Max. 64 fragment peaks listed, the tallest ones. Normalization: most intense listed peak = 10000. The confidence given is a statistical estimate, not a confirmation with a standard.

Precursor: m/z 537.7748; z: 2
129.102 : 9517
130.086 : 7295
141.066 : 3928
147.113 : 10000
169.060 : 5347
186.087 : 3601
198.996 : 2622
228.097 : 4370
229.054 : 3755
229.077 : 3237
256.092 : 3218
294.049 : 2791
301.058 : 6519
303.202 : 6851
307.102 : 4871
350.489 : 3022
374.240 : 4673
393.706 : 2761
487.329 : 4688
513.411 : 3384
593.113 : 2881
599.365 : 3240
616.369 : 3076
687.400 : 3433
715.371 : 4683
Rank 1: EGSNAELAGVK
ID confidence: 0.99
Modified residues: none
Formula: C44H75N13O18
Precursor error: -0.2 ppm
Share of listed intensity explained: 54%
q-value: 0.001
Explained peaks: [(147.113, "y1"), (303.202, "y3"), (374.240, "y4"), (487.329, "y5"), (616.369, "y6"), (687.400, "y7"), (129.102, "y1-H2O"), (130.086, "y1-NH3"), (169.060, "b2-H2O"), (256.092, "b3-H2O"), (186.087, "NA internal")]

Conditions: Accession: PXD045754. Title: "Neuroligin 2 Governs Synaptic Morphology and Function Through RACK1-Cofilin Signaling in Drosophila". Sample: Drosophila melanogaster. Experimental condition: extract: affinity pull-down. The digestion used trypsin. Tandem mass spectra were obtained on Q Exactive by means of HCD fragmentation.